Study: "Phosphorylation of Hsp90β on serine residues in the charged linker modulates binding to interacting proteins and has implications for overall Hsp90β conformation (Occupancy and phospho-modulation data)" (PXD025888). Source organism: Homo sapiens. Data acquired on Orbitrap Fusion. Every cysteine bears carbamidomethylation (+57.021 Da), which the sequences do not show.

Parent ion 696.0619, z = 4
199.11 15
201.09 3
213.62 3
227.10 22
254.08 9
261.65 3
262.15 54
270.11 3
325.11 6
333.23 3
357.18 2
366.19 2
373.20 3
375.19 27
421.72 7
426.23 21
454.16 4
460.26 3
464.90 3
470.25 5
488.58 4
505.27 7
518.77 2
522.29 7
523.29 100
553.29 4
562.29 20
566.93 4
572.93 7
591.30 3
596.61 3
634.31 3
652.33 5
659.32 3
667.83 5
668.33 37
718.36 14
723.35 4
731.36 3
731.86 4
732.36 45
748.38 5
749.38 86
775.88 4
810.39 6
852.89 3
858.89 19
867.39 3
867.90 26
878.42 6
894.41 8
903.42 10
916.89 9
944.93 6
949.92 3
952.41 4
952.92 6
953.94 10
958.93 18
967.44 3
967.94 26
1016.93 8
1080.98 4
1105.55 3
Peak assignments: 523.29 (y5+), 749.38 (y7+), 262.15 (y5++), 732.36 (b14++), 668.33 (b12++), 375.19 (y7++), 967.94 (b19-H3PO4++), 867.90 (b17-H3PO4++), 227.10 (EP internal), 426.23 (y4+), 562.29 (b10++), 199.11 (EP-CO internal), 903.42 (b18-H3PO4++), 916.89 (b17++), 1016.93 (b19++), 421.72 (b7++), 878.42 (y8+), 810.39 (b16-H3PO4++), 952.92 (b18++ 13C), 652.33 (y6+), 470.25 (b8++), 723.35 (b14-H2O++), 553.29 (b10-H2O++), 775.88 (b15++), 1080.98 (b21-H3PO4++), 952.41 (b18++), 488.58 (b14+++), 201.09 (AE internal), 333.23 (b2+), 464.90 (b13+++), 213.62 (y4++), 373.20 (b6++), 634.31 (y6-H2O+), 270.11 (PDG internal), 659.32 (b12-H2O++), 518.77 (b9++), 366.19 (y7-H2O++)
Interpretation: R(+10)R(+10)EEGPPPPSPDGASS(ph)DAEPEPPSGR(+10) (confidence 0.80); alternatively R(+10)R(+10)EEGPPPPSPDGAS(ph)SDAEPEPPSGR(+10) (confidence 0.10); alternatively R(+10)R(+10)EEGPPPPS(ph)PDGASSDAEPEPPSGR(+10) (confidence 0.05)
The doubt is over which residue is modified.
Source protein: Structural maintenance of chromosomes protein 4 (SMC4, Q9NTJ3); Protein positions: 13-38; Taxon: Homo sapiens